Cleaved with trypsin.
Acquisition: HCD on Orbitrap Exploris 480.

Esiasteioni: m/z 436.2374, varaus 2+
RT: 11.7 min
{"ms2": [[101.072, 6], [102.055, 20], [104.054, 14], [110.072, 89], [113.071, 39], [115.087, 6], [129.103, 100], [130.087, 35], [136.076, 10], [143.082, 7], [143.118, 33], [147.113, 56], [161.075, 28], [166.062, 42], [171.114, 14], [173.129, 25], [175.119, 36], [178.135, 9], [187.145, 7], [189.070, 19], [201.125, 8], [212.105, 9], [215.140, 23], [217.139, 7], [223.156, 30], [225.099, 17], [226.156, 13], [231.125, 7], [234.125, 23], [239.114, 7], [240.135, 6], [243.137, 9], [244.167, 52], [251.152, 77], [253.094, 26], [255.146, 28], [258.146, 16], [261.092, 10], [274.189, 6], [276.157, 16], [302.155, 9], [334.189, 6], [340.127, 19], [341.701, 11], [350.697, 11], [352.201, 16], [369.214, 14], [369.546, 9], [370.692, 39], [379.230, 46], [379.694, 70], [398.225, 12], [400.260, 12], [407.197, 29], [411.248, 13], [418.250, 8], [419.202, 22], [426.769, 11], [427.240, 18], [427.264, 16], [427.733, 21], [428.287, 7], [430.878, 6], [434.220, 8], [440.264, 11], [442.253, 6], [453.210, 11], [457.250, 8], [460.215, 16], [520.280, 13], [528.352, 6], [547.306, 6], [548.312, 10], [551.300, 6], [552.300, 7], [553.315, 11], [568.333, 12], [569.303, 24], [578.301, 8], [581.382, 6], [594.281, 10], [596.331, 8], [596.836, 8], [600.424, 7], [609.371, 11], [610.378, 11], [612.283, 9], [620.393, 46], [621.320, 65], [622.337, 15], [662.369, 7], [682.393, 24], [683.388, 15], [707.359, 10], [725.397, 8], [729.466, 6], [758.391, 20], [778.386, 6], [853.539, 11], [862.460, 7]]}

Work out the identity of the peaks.
y1 (147.113), y2 (276.157), y3 (407.197), y4 (520.280), y5 (621.320), y6 (758.391), y6++ (379.694), b2 (251.152), b3 (352.201), b5 (596.331), y1-H2O (129.103), y1-NH3 (130.087), y2-H2O (258.146), y6-H2O++ (370.692), b3-H2O (334.189), b6-H2O (707.359), a2 (223.156), a5 (568.333), parent-H2O++ (427.240), parent-NH3++ (427.733), Imm-E (102.055), Imm-M (104.054), Imm-H (110.072)

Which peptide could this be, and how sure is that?
LHTIMEK, fairly confident

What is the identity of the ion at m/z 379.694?
Peak at m/z 379.694, assigned y6++: the last 6 residues (HTIMEK), charge 2+.

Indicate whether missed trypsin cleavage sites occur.
No, none.

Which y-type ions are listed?
y1, y2, y3, y4, y5 and y6.

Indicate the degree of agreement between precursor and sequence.
The error is -3.5 ppm, given a calculated m/z of 436.2389.